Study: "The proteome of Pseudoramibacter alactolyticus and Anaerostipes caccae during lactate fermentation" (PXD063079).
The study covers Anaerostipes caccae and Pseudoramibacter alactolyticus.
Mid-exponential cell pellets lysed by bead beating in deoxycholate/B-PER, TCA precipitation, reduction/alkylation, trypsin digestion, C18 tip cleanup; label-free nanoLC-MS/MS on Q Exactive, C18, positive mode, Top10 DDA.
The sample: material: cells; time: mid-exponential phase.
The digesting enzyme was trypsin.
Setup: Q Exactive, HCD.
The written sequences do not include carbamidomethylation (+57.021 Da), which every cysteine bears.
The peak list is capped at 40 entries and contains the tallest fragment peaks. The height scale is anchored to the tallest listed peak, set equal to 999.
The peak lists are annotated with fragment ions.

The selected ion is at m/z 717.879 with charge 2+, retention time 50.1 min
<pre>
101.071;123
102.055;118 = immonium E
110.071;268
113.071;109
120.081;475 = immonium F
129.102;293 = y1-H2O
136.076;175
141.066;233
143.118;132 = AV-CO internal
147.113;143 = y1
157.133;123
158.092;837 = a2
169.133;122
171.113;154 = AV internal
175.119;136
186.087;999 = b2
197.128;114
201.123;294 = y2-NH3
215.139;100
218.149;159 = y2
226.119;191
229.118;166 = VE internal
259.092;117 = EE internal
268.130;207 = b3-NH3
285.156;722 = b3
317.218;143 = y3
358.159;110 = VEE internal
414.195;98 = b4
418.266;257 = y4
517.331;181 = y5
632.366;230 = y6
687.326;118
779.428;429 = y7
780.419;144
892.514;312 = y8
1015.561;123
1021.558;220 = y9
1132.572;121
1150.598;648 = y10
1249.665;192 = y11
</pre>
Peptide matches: {"NAVEEIFDVTVAK": 0.99}
Modified residues: none
Molecular formula: C64H103N15O22
Calculated mass: 1433.7402 Da
Bonds covered: 11 of 12
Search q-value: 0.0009
Protein: Large ribosomal subunit protein uL23 (rplW, E6MHM4)
Location: 41-53
Species: Pseudoramibacter alactolyticus
Order taken from the database: N1-A2